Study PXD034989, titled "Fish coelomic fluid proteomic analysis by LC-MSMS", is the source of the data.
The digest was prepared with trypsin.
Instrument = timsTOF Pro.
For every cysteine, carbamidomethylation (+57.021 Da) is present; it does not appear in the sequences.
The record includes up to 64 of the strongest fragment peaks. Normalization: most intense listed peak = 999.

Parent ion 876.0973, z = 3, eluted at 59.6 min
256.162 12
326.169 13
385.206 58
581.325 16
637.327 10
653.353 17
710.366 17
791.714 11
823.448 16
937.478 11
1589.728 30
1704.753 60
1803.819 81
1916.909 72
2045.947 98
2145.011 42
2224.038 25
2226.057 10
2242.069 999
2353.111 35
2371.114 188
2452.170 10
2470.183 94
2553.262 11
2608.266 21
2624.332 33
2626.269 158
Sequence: GVVEPVELVDNGDQTHSVNYTPTR
Probability correct: 99%
Modified residues: none
Chemical formula: C112H176N32O41
Calculated mass: 2625.2671 Da
Mass error: +1.1 ppm
Share of listed intensity explained: 96%
Bond coverage: 12 of 23
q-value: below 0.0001
Measured neutral mass: 2625.270 Da
Order not shown by the fragments: G1-V2, N11-H16, S17-N19, Y20-T23
Peaks accounted for: b3 256.16, int. VEP 326.17, b4 385.21, b6 581.33, y5 637.33, int. PVELVD 653.35, b7 710.37, b8 823.45, y8 937.48, y14 1589.73, y15 1704.75, y16 1803.82, y17 1916.91, y18 2045.95, y19 2145.01, y20-H2O 2224.04, y20 2242.07, y21-H2O 2353.11, y21 2371.11, b23 2452.17, y22 2470.18, p 2626.27